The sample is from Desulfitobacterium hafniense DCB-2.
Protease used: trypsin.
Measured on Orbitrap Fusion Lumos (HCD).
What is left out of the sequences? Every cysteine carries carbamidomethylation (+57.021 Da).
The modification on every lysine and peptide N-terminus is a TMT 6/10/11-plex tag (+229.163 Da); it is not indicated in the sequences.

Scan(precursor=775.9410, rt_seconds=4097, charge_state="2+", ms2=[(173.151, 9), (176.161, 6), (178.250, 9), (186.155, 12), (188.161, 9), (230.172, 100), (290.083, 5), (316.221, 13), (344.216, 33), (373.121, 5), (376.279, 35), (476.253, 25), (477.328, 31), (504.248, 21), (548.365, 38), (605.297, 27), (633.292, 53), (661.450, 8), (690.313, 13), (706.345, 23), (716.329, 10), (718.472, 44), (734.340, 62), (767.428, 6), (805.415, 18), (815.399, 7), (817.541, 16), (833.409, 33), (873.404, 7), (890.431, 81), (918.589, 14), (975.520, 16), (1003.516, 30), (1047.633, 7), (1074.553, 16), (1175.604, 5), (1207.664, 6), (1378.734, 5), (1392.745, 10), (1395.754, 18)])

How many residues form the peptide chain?
A total of 10 residues.

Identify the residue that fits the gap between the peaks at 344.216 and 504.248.
It works out to 160.032, which fits cysteine (C) with carbamidomethylation (residue mass 160.031).

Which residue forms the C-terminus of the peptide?
Lysine (K).

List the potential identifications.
{"NCETVGIATK": "99%"}

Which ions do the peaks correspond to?
376.279 (y(1)+), 477.328 (y(2)+), 548.365 (y(3)+), 661.450 (y(4)+), 718.472 (y(5)+), 817.541 (y(6)+), 918.589 (y(7)+), 1047.633 (y(8)+), 1207.664 (y(9)+), 344.216 (b(1)+), 504.248 (b(2)+), 633.292 (b(3)+), 734.340 (b(4)+), 833.409 (b(5)+), 890.431 (b(6)+), 1003.516 (b(7)+), 1074.553 (b(8)+), 1175.604 (b(9)+), 716.329 (b(4)-H2O+), 815.399 (b(5)-H2O+), 873.404 (b(6)-NH3+), 316.221 (a(1)+), 476.253 (a(2)+), 605.297 (a(3)+), 706.345 (a(4)+), 805.415 (a(5)+), 975.520 (a(7)+), 767.428 (prec-NH3++), 290.083 (CE internal), 230.172 (tag ion)

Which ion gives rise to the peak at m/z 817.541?
Ion y(6)+ is the peak at m/z 817.541: the last 6 residues (VGIATK), charge 1+.